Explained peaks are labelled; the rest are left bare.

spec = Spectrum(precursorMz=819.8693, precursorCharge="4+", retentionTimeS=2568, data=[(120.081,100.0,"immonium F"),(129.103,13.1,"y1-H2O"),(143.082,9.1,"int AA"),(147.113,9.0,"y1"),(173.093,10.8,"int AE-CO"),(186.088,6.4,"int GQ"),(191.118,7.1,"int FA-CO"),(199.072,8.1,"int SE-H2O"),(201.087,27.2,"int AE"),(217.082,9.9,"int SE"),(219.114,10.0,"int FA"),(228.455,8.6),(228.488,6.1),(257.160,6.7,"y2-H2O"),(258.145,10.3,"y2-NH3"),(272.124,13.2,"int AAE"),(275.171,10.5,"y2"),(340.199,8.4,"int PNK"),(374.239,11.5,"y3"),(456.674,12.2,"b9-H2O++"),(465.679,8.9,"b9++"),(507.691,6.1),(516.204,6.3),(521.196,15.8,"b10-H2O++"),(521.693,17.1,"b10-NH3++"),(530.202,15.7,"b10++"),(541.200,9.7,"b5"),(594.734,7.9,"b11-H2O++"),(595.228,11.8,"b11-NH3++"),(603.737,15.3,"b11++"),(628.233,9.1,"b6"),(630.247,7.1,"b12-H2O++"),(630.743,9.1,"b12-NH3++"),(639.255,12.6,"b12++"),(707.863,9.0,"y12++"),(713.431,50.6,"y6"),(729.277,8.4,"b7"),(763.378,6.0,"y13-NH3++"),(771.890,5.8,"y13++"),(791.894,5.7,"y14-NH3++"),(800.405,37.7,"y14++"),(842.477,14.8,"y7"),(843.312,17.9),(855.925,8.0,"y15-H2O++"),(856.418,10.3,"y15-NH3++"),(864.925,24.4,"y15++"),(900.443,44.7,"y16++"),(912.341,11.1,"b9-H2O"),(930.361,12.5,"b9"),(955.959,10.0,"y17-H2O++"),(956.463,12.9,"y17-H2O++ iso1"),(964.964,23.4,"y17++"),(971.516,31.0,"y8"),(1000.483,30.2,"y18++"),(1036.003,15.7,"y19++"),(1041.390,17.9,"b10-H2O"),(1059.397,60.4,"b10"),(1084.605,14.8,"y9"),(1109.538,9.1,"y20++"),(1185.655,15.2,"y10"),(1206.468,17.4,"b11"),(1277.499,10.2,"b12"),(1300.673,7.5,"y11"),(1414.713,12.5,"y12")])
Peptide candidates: {"DSSHNSTNSEFAAEAEGQNDTIEEPNKVQK": "99%"}
PTMs: none | Elemental formula: C133H206N40O57 | Monoisotopic mass: 3275.4451 Da | Precursor mass error: +0.9 ppm | Explained intensity: 96% | Cleavages seen: 22 of 29 | Order not shown by the fragments: D1-N5, N8-S9, P25-K27

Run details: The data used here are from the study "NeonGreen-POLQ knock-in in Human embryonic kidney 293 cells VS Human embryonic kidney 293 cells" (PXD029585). The sample is from Homo sapiens. Nuclear extracts (5 mg) immunoprecipitated with mNeonGreen-Trap magnetic agarose beads, on-bead trypsin/LysC digestion, C18 StageTip desalting; label-free nanoLC-MS/MS on Orbitrap Exploris 480. Sample conditions: strain: HEK-293T; material: nuclear extract; extract: mNeonGreen-Trap immunoprecipitation. The protease here was trypsin. For these measurements the instrument was Orbitrap Exploris 480 and fragmentation was done by HCD.